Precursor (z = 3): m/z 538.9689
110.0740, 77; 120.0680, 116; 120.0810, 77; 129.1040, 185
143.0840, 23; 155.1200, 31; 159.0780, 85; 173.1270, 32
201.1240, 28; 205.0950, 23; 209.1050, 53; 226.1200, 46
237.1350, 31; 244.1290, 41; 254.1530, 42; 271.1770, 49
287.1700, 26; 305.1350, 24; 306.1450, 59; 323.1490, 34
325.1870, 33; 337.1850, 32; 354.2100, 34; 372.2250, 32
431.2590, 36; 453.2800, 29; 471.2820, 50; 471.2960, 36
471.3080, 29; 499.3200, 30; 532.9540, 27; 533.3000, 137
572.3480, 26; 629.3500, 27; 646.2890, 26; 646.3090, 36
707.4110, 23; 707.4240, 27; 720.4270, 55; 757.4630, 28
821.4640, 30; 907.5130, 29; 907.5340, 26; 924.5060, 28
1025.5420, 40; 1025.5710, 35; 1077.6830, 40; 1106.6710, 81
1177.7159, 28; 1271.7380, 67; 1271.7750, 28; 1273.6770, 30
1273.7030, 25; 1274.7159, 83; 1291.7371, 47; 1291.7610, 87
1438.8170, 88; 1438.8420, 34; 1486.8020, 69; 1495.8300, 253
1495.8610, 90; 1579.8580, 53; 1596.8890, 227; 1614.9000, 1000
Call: KAATVTGKLVHANFGT
Estimated confidence: almost certain
Molecular formula: C72H119N21O21
Precursor mass error: -2.5 ppm
Explained intensity: 64%
Bond coverage: 13 of 15
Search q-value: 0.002
Taxon: Homo sapiens
Precursor neutral mass: 1613.885 Da
Order not shown by the fragments: L9-V10
Annotation: 120.0680 (y1), 646.2890 (y6), 1486.8020 (y15), 271.1770 (b3), 372.2250 (b4), 471.2960 (b5), 572.3480 (b6), 629.3500 (b7), 757.4630 (b8), 1106.6710 (b11), 1177.7159 (b12), 1291.7371 (b13), 1438.8170 (b14), 1495.8300 (b15), 159.0780 (y2-18), 306.1450 (y3-18), 1025.5420 (y10-18), 254.1530 (b3-17), 354.2100 (b4-18), 453.2800 (b5-18), 1273.7030 (b13-18), 1274.7159 (b13-17), 532.9540 (p-18(3+)), 533.3000 (p-17(3+)), 1614.9000 (p), 226.1200 (int(AAT-18)), 244.1290 (int(AAT)), 287.1700 (int(TGK)), 323.1490 (int(HAN)), 110.0740 (imm(H)), 120.0810 (imm(F))

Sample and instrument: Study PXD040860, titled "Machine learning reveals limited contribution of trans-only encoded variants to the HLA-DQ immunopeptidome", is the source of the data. The sample originates from Homo sapiens. Recorded for this sample: run type: fraction series; strain: IHW09072; material: HLA-homozygous B lymphoblastoid cells; medium: RPMI with 15% fetal bovine serum and sodium pyruvate; extract: HLA-DQ-bound peptides (SPVL3 antibody affinity eluate); fraction: RP-HPLC fraction 19. Measurement was carried out with no protease digestion. Source instrument: TripleTOF 5600.